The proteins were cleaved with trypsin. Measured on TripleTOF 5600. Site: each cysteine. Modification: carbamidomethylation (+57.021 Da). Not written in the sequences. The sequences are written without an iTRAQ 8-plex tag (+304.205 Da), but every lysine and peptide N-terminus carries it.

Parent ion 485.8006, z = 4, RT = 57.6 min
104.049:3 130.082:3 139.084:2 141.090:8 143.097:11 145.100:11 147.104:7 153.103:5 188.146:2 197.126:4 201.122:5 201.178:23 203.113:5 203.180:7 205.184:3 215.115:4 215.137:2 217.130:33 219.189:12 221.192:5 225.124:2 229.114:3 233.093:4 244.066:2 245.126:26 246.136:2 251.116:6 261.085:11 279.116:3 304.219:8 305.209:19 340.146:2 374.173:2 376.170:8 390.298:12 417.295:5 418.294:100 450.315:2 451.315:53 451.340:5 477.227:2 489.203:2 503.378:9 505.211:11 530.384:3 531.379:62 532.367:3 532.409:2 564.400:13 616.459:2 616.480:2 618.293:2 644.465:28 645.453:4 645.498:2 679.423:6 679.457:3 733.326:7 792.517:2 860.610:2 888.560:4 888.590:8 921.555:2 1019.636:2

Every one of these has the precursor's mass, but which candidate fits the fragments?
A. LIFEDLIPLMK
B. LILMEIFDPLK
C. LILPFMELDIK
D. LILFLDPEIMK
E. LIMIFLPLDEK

Candidate C.

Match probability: 0.99
Peak identities:
int. PF: 245.126
int. FM: 279.116
intact tag: 305.209
int. MEL: 374.173
int. PFM: 376.170
a1: 390.298
b1: 418.294
y1: 451.315
int. MELD: 489.203
a2: 503.378
int. PFME: 505.211
b2: 531.379
y2: 564.400
a3: 616.480
int. PFMEL: 618.293
b3: 644.465
y3: 679.423
y4: 792.517
b5: 888.590
y5: 921.555
b6: 1019.636